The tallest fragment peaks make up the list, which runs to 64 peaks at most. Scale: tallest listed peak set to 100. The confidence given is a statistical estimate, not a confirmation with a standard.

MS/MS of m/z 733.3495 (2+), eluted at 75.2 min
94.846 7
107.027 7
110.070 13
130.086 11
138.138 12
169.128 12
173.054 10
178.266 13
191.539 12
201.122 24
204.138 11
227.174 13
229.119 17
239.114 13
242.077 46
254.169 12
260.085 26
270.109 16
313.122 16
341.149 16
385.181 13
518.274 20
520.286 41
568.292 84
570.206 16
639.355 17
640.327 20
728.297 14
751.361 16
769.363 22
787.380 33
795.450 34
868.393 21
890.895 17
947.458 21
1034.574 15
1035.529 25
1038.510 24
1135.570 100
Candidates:
* DGSAPGDAGVSYLTR (confidence 0.99)
Mods: none | Chemical formula: C61H96N18O24 | Calculated mass: 1464.6845 Da | Mass error: -0.0 ppm | Intensity explained: 43% | Bond coverage: 7 of 14 | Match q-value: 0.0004 | Measured neutral mass: 1464.684 Da | Termini: one end was not made by the enzyme | Order not shown by the fragments: D1-G2, G6-A8, S11-R15
Annotated peaks:
173.054: b2
242.077: b3-H2O
260.085: b3
270.109: int(PGD)
568.292: y11++
639.355: y5
728.297: b9
795.450: y7
1038.510: y10
1135.570: y11

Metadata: Sample conditions: organism: Saccharomyces cerevisiae. The peptides come from proteins digested with trypsin. For these spectra the fragmentation method was HCD.